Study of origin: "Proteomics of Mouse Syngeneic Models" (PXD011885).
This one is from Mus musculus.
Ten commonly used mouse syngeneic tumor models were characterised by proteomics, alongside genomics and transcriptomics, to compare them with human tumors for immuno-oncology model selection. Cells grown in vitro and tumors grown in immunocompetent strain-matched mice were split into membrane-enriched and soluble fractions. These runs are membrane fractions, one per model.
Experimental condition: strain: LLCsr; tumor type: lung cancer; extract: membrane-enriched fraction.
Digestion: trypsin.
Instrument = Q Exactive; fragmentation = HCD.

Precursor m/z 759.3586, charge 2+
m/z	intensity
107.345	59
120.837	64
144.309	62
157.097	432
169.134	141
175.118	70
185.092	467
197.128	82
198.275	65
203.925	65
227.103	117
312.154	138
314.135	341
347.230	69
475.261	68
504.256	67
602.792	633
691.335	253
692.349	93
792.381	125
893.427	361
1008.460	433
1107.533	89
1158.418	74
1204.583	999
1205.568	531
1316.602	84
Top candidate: SPEPVDTTSETQAR
Posterior probability: 99%
Mods: none
Backbone bonds with an ion: 9 of 13
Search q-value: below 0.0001
Protein: Proliferation marker protein Ki-67 (Mki67, E9PVX6)
Organism: Mus musculus
Residues whose order the peaks leave open: S1-P2, S9-E10, T11-A13
Annotation: 1204.583 [y11] | 602.792 [y11^2] | 185.092 [b2] | 1008.460 [y9] | 157.097 [a2] | 893.427 [y8] | 314.135 [b3] | 691.335 [y6] | 169.134 [internal PV-CO] | 312.154 [internal PVD] | 792.381 [y7] | 227.103 [internal PE] | 1107.533 [y10] | 1316.602 [y12-NH3] | 197.128 [internal PV] | 175.118 [y1] | 475.261 [y4]